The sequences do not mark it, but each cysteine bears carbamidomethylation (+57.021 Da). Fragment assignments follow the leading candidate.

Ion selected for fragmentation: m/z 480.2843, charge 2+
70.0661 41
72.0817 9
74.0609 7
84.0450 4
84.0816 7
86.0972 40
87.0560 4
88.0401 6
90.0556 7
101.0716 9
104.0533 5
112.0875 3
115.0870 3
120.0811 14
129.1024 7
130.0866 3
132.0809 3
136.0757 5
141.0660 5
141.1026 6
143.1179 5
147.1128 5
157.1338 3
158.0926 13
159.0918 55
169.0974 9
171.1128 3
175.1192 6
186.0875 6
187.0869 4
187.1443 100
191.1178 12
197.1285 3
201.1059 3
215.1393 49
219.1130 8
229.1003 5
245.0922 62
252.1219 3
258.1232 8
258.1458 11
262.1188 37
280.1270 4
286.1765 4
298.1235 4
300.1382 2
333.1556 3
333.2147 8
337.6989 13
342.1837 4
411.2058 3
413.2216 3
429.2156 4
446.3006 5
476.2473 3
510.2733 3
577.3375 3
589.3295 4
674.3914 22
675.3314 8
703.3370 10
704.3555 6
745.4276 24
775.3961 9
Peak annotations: 147.1128 is y1; 333.2147 is y3; 446.3006 is y4; 577.3375 is y5; 674.3914 is y6; 337.6989 is y6++; 745.4276 is y7; 215.1393 is b2; 286.1765 is b3; 129.1024 is y1-H2O; 130.0866 is y1-NH3; 197.1285 is b2-H2O; 74.0609 is a1; 187.1443 is a2; 141.1026 is AP-CO internal; 169.0974 is AP internal; 201.1059 is PM-CO internal; 229.1003 is PM internal; 300.1382 is APM internal; 342.1837 is PML internal; 413.2216 is LAPM internal; 429.2156 is PMLS internal; 70.0661 is immonium P; 72.0817 is immonium V; 84.0816 is immonium K-NH3; 86.0972 is immonium L/I; 104.0533 is immonium M
Best hit: TLAPMLSVK (99%)
Mods: none
Precursor error: +2.0 ppm
Matched intensity: 52%
Cleavages seen: 6 of 8
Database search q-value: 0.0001
Measured neutral mass: 958.554 Da

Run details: Organism of origin: Myxococcus xanthus DK 1622. Experimental condition: strain: DK1622 derivative. Digest: trypsin. Spectra from Q Exactive.